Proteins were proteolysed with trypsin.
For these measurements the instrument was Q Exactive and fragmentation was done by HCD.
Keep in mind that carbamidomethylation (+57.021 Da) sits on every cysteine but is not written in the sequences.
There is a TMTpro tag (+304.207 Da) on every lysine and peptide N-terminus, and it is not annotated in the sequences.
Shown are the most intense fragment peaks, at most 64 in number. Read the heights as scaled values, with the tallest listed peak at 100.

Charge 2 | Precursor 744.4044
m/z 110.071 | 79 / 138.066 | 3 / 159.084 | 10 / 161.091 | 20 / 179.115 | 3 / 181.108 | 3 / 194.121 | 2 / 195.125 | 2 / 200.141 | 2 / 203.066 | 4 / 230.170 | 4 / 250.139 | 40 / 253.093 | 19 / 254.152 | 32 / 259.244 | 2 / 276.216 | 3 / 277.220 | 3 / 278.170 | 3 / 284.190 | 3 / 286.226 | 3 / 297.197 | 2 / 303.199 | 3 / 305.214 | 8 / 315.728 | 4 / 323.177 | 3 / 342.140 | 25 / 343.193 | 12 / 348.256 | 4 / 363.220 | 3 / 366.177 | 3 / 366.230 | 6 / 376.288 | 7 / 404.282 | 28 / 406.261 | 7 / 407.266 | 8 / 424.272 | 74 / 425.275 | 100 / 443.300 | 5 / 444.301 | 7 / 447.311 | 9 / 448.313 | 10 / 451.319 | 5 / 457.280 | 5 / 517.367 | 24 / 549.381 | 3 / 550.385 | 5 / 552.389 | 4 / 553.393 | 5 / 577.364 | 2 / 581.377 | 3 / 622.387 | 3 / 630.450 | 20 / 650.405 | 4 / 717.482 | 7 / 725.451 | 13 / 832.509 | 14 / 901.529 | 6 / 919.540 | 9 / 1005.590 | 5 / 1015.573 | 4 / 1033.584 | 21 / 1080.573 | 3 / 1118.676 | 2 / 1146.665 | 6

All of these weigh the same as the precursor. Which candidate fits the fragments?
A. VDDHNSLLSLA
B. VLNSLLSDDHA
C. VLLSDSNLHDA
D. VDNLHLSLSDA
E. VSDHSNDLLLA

Choice C (VLLSDSNLHDA).

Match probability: 99%
Fragment ions: 342.14 = y3; 404.28 = b1; 517.37 = b2; 630.45 = b3; 717.48 = b4; 832.51 = b5; 919.54 = b6; 1033.58 = b7; 1146.67 = b8; 901.53 = b6-H2O; 1015.57 = b7-H2O; 376.29 = a1; 1005.59 = a7; 1118.68 = a8; 366.18 = internal LHD; 110.07 = Imm-H; 305.21 = tag ion